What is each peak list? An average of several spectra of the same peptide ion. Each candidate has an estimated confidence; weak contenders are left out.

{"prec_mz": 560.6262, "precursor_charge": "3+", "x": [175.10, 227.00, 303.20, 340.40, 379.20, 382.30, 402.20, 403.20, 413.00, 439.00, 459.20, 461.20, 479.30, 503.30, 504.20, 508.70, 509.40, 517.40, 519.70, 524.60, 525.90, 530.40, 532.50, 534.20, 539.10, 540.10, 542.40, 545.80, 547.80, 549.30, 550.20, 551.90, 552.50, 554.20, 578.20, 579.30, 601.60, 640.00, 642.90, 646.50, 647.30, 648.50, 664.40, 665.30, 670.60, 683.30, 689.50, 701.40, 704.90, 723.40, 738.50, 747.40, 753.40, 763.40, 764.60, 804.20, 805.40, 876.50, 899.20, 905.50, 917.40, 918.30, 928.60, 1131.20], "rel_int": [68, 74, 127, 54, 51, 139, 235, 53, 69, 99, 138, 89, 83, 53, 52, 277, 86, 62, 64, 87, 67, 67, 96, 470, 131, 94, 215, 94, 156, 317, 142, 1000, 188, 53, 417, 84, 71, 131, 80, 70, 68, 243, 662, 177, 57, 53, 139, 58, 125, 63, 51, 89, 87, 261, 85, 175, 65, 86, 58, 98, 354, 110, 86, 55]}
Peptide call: VSEYVPEIVDFVQR [0.99]
Chemical formula: C77H118N18O24
Calculated monoisotopic mass: 1678.8566 Da
Explained intensity: 62%
Source protein: Probable cysteine--tRNA ligase (SPAC29E6.06c, Q09860)
Location: 247-260
Species: Schizosaccharomyces pombe
Peak identities: 175.10 [y(1)+], 303.20 [y(2)+], 382.30 [y(6)++], 402.20 [y(3)+], 403.20 [y(3)+ M+1], 439.00 [y(7)++], 459.20 [b(8)++], 461.20 [b(4)-H2O+], 479.30 [b(4)+], 503.30 [y(8)++], 508.70 [b(9)++], 549.30 [y(4)+], 550.20 [y(4)+ M+1], 551.90 [y(9)++], 578.20 [b(5)+], 579.30 [b(5)+ M+1], 601.60 [y(10)++], 640.00 [b(11)++], 664.40 [y(5)+], 665.30 [y(5)+ M+1], 683.30 [y(11)++], 689.50 [b(12)++], 738.50 [y(12)-H2O++], 747.40 [y(12)++], 753.40 [b(13)++], 763.40 [y(6)+], 764.60 [y(6)+ M+1], 876.50 [y(7)+], 917.40 [b(8)+], 918.30 [b(8)+ M+1]

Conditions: Species of origin: Schizosaccharomyces pombe. Which fragmentation method? CID. Fragment m/z values are accurate only to about 0.5.